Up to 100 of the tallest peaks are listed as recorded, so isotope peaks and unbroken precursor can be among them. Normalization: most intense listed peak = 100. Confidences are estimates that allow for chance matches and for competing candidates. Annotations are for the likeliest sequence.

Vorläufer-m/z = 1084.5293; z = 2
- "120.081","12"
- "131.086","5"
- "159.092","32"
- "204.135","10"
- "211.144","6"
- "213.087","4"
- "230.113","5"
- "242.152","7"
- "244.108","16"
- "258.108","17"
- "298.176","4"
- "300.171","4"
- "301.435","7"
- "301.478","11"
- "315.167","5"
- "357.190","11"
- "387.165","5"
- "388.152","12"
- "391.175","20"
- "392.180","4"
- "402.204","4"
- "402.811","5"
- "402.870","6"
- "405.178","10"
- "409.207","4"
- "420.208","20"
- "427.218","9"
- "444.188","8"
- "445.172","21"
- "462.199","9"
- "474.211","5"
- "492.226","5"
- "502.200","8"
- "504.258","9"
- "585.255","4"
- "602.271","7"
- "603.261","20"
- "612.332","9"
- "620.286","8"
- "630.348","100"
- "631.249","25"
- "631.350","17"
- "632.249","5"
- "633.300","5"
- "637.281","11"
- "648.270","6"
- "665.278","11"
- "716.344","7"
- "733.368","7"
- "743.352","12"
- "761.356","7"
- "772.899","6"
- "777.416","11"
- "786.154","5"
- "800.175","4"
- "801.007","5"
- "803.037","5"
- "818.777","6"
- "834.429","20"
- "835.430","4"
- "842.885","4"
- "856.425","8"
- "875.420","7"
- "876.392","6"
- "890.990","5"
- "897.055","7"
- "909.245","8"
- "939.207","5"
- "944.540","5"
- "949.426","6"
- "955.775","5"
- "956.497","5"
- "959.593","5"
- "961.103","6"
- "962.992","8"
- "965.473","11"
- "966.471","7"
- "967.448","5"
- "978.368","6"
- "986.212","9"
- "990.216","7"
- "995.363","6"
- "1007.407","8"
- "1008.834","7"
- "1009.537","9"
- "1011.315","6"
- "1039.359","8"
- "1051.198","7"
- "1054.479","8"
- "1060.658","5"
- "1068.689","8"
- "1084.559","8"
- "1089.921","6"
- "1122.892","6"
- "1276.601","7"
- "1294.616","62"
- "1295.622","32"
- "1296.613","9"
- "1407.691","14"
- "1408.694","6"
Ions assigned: 120.081 imm(F); 159.092 imm(W); 204.135 y2; 211.144 int LP; 230.113 a2; 244.108 int GW; 258.108 b2; 298.176 int PLS; 300.171 int WL; 315.167 y3-H2O; 357.190 int GWL; 387.165 b3-H2O; 388.152 b3-NH3; 391.175 int FGW; 392.180 int FGW isotope; 402.204 y4-H2O; 405.178 b3; 420.208 y4; 427.218 int PLSE; 444.188 b4-H2O; 445.172 b4-NH3; 462.199 b4; 504.258 int FGWL; 612.332 y6-H2O; 620.286 a5; 630.348 y6; 631.249 b5-NH3; 631.350 y6 isotope; 632.249 b5-NH3 isotope; 648.270 b5; 665.278 int PTMMGF; 733.368 a6; 743.352 b6-H2O; 761.356 b6; 777.416 y7; 834.429 y8; 835.430 y8 isotope; 856.425 b7-H2O; 965.473 y9; 966.471 y9 isotope; 1276.601 y12-H2O; 1294.616 y12; 1295.622 y12 isotope; 1407.691 y13; 1408.694 y13 isotope
Potential peptides:
1) QEFGWLLPTMMGFPLSEGK, probability 0.99
Modified residues: none; Formula: C101H150N22O27S2; Mass error: -1.9 ppm; Matched intensity: 64%; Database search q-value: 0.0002; Neutral mass: 2167.044 Da; Order not shown by the fragments: Q1-E2, P8-M10, P14-L15, S16-E17, G18-K19

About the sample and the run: The sample was sourced from Sus scrofa domesticus. Proteolysis was carried out with trypsin. Which instrument and fragmentation? Q Exactive HF and HCD.